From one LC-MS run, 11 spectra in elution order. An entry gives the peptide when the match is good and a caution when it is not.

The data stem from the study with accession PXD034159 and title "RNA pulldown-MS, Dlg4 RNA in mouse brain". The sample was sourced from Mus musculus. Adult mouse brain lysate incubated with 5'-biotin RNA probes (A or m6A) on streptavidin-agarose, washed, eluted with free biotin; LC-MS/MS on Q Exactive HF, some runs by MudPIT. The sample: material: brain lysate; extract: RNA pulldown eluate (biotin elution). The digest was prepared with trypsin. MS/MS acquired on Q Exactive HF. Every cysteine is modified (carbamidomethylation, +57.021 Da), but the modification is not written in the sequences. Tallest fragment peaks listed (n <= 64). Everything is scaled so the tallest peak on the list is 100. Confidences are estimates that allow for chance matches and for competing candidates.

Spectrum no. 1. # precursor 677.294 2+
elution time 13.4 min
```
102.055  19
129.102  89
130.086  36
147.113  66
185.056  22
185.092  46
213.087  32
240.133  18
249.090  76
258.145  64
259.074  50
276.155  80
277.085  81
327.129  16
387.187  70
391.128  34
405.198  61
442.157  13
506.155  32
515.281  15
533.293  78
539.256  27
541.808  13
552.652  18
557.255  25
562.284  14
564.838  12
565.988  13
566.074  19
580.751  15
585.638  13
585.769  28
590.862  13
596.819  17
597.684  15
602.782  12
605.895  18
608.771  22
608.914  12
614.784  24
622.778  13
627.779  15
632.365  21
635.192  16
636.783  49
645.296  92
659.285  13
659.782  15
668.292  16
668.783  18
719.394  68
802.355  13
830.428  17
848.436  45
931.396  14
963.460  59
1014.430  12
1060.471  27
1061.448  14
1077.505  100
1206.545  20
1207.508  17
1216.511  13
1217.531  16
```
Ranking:
  M(+15.99)ENDESVKEEK, near certain, 99%
Modified residues: oxidation on M1
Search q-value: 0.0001
Species: Mus musculus
Fragment annotation:
ion	m/z
imm. E	102.055
y1-H2O	129.102
y1-NH3	130.086
y1	147.113
b2-CH4SO	213.087
a2	249.090
y2-H2O	258.145
b2-H2O	259.074
y2	276.155
b2	277.085
b3-CH4SO	327.129
y3-H2O	387.187
b3	391.128
y3	405.198
b4-CH4SO	442.157
b4	506.155
y4-H2O	515.281
y4	533.293
y9^2	539.256
y5	632.365
b5	635.192
parent-CH4SO^2	645.296
parent-H2O^2	668.292
parent-NH3^2	668.783
y6	719.394
y7-H2O	830.428
y7	848.436
y8	963.460
b9-CH4SO	1014.430
y9-NH3	1060.471
y9	1077.505
y10	1206.545

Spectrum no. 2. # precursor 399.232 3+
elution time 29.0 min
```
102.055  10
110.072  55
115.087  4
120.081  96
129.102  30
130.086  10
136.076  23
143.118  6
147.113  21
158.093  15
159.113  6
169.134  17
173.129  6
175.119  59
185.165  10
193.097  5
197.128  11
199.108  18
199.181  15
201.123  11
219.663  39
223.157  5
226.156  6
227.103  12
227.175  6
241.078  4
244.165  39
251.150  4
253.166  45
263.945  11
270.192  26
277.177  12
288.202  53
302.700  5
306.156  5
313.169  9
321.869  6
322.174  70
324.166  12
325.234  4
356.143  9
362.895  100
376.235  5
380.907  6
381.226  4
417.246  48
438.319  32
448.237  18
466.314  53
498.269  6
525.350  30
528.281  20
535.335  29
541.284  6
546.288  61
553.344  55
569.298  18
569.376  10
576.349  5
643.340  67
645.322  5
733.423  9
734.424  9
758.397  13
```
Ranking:
  LRPVSPEEIR, near certain, 99%
Modified residues: none
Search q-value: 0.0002
Species: Mus musculus
Fragment annotation:
ion	m/z
imm. E	102.055
y1-NH3	158.093
int PV-CO	169.134
y1	175.119
int PV	197.128
int PE-CO	199.108
int PE	227.103
b2-NH3	253.166
b2	270.192
b5^2	277.177
y2	288.202
y5-H2O^2	313.169
y5^2	322.174
int PEE	356.143
y3	417.246
a4	438.319
b4	466.314
a5	525.350
y4-H2O	528.281
b5-H2O	535.335
y4	546.288
b5	553.344
y5	643.340

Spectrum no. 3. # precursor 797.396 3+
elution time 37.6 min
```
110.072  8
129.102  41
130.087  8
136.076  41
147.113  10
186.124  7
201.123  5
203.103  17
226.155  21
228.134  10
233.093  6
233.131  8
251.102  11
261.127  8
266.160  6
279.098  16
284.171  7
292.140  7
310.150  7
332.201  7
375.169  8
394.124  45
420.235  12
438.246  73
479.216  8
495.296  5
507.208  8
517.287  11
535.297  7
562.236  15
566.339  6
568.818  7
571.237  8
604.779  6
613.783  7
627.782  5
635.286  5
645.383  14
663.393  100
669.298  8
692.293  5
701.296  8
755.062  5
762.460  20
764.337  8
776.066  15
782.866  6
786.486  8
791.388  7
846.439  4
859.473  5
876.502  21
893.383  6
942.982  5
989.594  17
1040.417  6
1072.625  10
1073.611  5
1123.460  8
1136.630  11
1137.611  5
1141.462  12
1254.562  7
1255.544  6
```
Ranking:
  YDDLKEEM(+15.99)TLM(+15.99)LNVPKPGHK, near certain, 99%
Modified residues: oxidation on M8 and oxidation on M11
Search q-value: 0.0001
Species: Mus musculus
Fragment annotation:
ion	m/z
imm. H	110.072
y1-H2O	129.102
y1-NH3	130.087
imm. Y	136.076
y1	147.113
int PK	226.155
int LN	228.134
int LM(+15.99)-CO	233.131
a2	251.102
int LM(+15.99)	261.127
y2-H2O	266.160
b2	279.098
y2	284.171
int PGH	292.140
y6^2	332.201
int M(+15.99)LN	375.169
b3	394.124
y4-H2O	420.235
y4	438.246
a4	479.216
y9^2	495.296
b4	507.208
int PKPGH	517.287
b9-H2O^2	562.236
y5	566.339
y10^2	568.818
b9^2	571.237
b10^2	627.782
y6	663.393
b11-H2O^2	692.293
b11^2	701.296
y7	762.460
b6	764.337
parent-CH4SO^3	776.066
parent-H2O^3	791.388
y8-NH3	859.473
y8	876.502
b7	893.383
y9	989.594
b8	1040.417
y10-CH4SO	1072.625
b9-H2O	1123.460
y10	1136.630
b9	1141.462
b10	1254.562

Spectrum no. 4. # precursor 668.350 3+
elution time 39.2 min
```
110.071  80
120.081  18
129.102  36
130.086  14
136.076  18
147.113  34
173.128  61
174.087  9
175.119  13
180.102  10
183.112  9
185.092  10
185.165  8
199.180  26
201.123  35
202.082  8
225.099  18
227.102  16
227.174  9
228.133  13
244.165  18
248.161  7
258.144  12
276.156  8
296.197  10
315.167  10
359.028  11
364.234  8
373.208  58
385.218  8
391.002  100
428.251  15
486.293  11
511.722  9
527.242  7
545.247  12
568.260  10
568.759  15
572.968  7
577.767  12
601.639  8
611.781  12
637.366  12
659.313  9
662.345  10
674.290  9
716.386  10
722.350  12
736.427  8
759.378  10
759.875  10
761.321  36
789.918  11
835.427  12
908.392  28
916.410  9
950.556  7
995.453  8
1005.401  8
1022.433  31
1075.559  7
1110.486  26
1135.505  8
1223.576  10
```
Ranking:
  SLSHFSAGEHTILHLPEK, near certain, 99%
Modified residues: none
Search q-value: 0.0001
Species: Mus musculus
Fragment annotation:
ion	m/z
imm. H	110.071
imm. F	120.081
y1-H2O	129.102
y1-NH3	130.086
y1	147.113
a2	173.128
b2-H2O	183.112
int IL-CO	199.180
b2	201.123
int SH	225.099
int PE	227.102
int IL	227.174
y2-H2O	258.144
y2	276.156
int ILH	364.234
y3	373.208
y4	486.293
b10^2	527.242
b11-H2O^2	568.759
b11^2	577.767
b6	659.313
parent-H2O^3	662.345
y13^2	716.386
y6	736.427
b14^2	759.378
b14^2 isotope	759.875
y14^2	789.918
b9	916.410
y8	950.556

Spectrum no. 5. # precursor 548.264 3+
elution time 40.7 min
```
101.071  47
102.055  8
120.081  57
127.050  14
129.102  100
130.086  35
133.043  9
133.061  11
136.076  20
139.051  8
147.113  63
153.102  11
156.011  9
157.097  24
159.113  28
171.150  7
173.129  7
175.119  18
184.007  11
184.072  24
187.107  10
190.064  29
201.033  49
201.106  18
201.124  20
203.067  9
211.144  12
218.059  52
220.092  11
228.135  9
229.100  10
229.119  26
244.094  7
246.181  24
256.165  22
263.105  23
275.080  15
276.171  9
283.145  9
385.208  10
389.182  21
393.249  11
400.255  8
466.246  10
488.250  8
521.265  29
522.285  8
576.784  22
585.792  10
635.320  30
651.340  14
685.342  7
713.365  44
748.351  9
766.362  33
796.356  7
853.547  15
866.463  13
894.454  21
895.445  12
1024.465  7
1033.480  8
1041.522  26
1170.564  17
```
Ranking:
  GCGVVEFKDEEFVK, near certain, 99%
Modified residues: only the fixed ones
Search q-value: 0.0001
Species: Mus musculus
Fragment annotation:
ion	m/z
imm. E	102.055
imm. F	120.081
y1-H2O	129.102
y1-NH3	130.086
imm. C(cam)	133.043
y1	147.113
int GV	157.097
a2	190.064
int VE-CO	201.124
b2	218.059
int VE	229.119
y2	246.181
int GVV	256.165
b3	275.080
int FK	276.171
int GVVE	385.208
y3	393.249
y8^2	521.265
y9-H2O^2	576.784
y9^2	585.792
y10^2	635.320
y5	651.340
y12^2	713.365
y6-H2O	748.351
y6	766.362
y7	894.454
y8	1041.522
y9	1170.564

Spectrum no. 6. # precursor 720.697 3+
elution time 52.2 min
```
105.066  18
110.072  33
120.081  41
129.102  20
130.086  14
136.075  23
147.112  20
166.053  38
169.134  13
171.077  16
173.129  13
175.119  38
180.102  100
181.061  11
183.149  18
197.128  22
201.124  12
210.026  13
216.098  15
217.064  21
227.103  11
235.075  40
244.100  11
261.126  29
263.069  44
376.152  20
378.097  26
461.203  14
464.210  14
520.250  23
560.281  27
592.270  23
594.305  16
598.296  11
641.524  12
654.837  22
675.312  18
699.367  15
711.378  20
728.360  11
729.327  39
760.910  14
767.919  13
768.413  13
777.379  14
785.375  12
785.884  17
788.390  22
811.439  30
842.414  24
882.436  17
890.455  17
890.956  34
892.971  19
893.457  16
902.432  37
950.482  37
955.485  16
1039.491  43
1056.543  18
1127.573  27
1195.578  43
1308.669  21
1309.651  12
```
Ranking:
  IM(+15.99)DYSLLLGVHNIDQQER, near certain, 99%
Modified residues: oxidation on M2
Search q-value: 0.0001
Species: Mus musculus
Fragment annotation:
ion	m/z
imm. H	110.072
imm. Y	136.075
y1	175.119
b2-CH4SO	197.128
b2	261.126
b3	376.152
y8^2	520.250
y4	560.281
y10^2	598.296
y11^2	654.837
y5	675.312
parent-CH4SO^3	699.367
y12^2	711.378
y13^2	767.919
y6	788.390
y14^2	811.439
y15^2	892.971
y7	902.432
y16^2	950.482
y8	1039.491
y10	1195.578
y11	1308.669

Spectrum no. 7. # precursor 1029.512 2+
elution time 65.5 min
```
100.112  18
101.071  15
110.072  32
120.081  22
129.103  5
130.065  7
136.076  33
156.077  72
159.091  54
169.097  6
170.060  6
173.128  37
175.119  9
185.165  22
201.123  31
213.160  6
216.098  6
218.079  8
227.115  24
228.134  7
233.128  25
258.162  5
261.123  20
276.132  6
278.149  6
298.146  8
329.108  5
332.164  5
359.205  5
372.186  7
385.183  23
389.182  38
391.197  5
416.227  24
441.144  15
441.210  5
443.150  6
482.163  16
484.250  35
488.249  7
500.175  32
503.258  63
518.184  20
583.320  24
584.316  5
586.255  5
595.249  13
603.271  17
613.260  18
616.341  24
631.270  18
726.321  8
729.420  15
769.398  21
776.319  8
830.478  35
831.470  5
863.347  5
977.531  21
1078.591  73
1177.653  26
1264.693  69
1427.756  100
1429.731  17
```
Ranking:
  DGSSGGGIYSVTFTLISGPSR, near certain, 99%
Modified residues: none
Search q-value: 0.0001
Species: Mus musculus
Fragment annotation:
ion	m/z
imm. F	120.081
imm. Y	136.076
int VT-CO	173.128
y1	175.119
int VT	201.123
int GGI	228.134
b4-H2O	329.108
y3	359.205
int GGIY	391.197
y4	416.227
b6-H2O	443.150
b7-H2O	500.175
y5	503.258
b7	518.184
a8	603.271
b8-H2O	613.260
y6	616.341
b8	631.270
y7	729.420
b9-H2O	776.319
y8	830.478
b10-H2O	863.347
y9	977.531
y10	1078.591
y11	1177.653
y12	1264.693
y13	1427.756

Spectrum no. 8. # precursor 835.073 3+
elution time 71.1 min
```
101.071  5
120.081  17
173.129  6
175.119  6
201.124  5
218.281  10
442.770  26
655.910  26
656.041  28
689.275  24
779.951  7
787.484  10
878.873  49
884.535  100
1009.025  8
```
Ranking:
  IPVCIEDECNM(+15.99)ELPPAALLFR, toss-up, 60%
Fragment annotation:
ion	m/z
imm. F	120.081
y1	175.119
y8^2	442.770
y7	787.484
y8	884.535

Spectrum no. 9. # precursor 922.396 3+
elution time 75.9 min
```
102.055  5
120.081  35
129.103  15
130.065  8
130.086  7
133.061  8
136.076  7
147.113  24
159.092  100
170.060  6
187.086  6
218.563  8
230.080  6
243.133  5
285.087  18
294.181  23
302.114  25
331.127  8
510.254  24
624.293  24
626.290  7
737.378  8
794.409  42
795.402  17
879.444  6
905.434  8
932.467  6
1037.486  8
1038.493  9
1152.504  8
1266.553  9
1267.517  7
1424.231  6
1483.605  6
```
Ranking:
  WDEDSFFGLWDTNDDQGLNSEFK, very likely, 90%
Modified residues: none
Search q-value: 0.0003
Species: Mus musculus
Fragment annotation:
ion	m/z
imm. E	102.055
imm. F	120.081
y1-H2O	129.103
y1-NH3	130.086
y1	147.113
imm. W	159.092
y2	294.181
b2	302.114
y4	510.254
y5	624.293
y6	737.378
y7	794.409
y8-NH3	905.434
y9	1037.486
y9 isotope	1038.493
y10	1152.504
y11	1266.553

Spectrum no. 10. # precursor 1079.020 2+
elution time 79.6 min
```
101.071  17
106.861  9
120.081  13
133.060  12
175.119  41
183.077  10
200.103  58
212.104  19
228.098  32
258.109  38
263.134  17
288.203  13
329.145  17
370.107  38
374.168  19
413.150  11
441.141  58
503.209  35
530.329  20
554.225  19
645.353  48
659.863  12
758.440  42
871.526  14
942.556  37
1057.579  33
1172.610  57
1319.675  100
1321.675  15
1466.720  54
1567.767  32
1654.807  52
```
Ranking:
  SSAQESTFFDDALIDELLR, near certain, 99%
Modified residues: none
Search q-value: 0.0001
Species: Mus musculus
Fragment annotation:
ion	m/z
imm. Q	101.071
imm. F	120.081
y1	175.119
int AQ	200.103
b3-H2O	228.098
int QE	258.109
y2	288.203
int AQE	329.145
b4	374.168
b5	503.209
y4	530.329
y5	645.353
y6	758.440
y7	871.526
y8	942.556
y9	1057.579
y10	1172.610
y11	1319.675
y14	1654.807

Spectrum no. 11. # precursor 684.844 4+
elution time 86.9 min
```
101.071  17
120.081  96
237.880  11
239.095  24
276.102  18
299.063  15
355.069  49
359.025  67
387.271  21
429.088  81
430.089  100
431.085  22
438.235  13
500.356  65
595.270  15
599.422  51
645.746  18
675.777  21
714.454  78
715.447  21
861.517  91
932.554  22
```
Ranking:
  ESGPLESEAM(+15.99)VM(+15.99)GVLNQAFDVLVLR, very likely, 90%
Modified residues: oxidation on M10 and oxidation on M12
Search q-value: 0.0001
Species: Mus musculus
Fragment annotation:
ion	m/z
imm. Q	101.071
imm. F	120.081
y3	387.271
y4	500.356
b6-H2O	595.270
y5	599.422
y6	714.454
y7	861.517
y8	932.554